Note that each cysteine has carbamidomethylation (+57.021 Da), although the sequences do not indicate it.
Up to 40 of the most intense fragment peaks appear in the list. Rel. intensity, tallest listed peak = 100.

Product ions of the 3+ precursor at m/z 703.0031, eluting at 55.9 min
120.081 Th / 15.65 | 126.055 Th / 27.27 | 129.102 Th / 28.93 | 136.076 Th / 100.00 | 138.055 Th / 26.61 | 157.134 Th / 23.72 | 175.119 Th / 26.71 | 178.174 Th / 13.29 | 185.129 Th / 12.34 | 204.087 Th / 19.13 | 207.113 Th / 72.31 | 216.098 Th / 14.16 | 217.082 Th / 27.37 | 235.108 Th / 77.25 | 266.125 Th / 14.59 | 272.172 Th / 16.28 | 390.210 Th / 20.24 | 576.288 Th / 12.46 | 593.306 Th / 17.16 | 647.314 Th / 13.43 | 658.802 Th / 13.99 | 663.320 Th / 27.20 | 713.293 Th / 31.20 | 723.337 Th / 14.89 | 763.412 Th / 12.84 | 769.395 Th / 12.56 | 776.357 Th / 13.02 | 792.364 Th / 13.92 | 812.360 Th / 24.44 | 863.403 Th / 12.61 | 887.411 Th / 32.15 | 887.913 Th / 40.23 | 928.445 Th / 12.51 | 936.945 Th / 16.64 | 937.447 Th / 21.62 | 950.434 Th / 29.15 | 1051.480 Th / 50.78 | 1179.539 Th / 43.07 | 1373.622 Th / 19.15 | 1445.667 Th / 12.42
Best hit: YAVSELAGHQTSAESWGTGR, confident, 99%
Modified residues: none
Precursor mass error: +5.1 ppm
Share of listed intensity explained: 71%
Measured neutral mass: 2105.987 Da
Termini: one end was not made by the enzyme
Fragment ions:
imm Y	136.076
b2	235.108
a2	207.113
y10	1051.480
y11	1179.539
b17^2+	887.913
y17^2+	887.411
y9	950.434
int. SE	217.082
y6	663.320
y1	175.119
int. LA-CO	157.134
y18^2+ iso1	937.447
y4	390.210
y13	1373.622
y18^2+	936.945
int. HQ	266.125
int. GTG	216.098
y12^2+	658.802
y7	792.364
y8	863.403
b9	928.445
y5	576.288
int. LA	185.129

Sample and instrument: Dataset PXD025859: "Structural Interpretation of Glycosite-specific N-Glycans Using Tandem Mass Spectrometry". Sample details: organism: Mus musculus; material: brain; treatment: untreated; extract: MAX glycopeptide enrichment. The sample was digested using trypsin. Data were collected with HCD fragmentation on Orbitrap Fusion Lumos.